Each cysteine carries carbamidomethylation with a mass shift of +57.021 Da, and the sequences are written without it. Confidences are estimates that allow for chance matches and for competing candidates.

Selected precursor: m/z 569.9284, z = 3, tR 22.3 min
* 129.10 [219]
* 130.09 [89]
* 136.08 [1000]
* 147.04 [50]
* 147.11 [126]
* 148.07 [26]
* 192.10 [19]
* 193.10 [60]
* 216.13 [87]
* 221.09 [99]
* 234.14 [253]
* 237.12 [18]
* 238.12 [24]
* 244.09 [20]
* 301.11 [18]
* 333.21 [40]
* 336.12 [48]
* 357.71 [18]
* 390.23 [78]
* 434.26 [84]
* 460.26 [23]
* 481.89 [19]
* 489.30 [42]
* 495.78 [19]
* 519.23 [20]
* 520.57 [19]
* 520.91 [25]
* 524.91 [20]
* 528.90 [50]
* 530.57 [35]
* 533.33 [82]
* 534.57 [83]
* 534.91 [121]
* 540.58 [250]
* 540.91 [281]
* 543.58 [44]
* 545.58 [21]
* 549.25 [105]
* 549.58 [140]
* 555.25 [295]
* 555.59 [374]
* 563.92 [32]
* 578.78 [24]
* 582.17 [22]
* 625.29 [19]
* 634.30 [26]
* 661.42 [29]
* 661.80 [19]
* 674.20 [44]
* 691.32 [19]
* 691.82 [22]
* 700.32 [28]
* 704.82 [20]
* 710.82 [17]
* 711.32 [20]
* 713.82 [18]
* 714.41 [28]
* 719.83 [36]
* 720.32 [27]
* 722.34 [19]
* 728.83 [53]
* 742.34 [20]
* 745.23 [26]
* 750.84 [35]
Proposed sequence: YTDQADASGNKVTVSK with an aluminium ion in place of three protons (+23.958 Da); the site is not settled [fairly confident]
Protein match: Uncharacterized protein (NVIE_016740, A0A060HS03); Protein positions: 942-957; Organism: Nitrososphaera viennensis; Measured neutral mass: 1706.763 Da
Peak assignments:
y1	147.11
y2	234.14
y3	333.21
y4	434.26
y5	533.33
y6	661.42
y9 2+	460.26
y10 2+	495.78
y14 2+	722.34
y14 3+	481.89
y1-H2O	129.10
y1-NH3	130.09
y2-H2O	216.13
y14-NH3 2+	713.82
a2	237.12
p-H2O 3+	563.92
imm(Y)	136.08

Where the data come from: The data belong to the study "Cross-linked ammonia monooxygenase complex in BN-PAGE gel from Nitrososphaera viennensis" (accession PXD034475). The sample originates from Nitrososphaera viennensis EN76. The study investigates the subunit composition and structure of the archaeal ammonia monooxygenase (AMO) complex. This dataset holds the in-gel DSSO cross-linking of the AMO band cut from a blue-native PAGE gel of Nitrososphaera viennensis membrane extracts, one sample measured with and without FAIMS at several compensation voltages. Experimental condition: strain: EN76; material: membrane protein complex (ammonia monooxygenase band); treatment: DSSO cross-linking; medium: freshwater medium with ammonium chloride and pyruvate, continuous culture; extract: DDM membrane extract, BN-PAGE band 7. enzyme=trypsin. The instrument was Q Exactive HF, and the fragmentation method was HCD.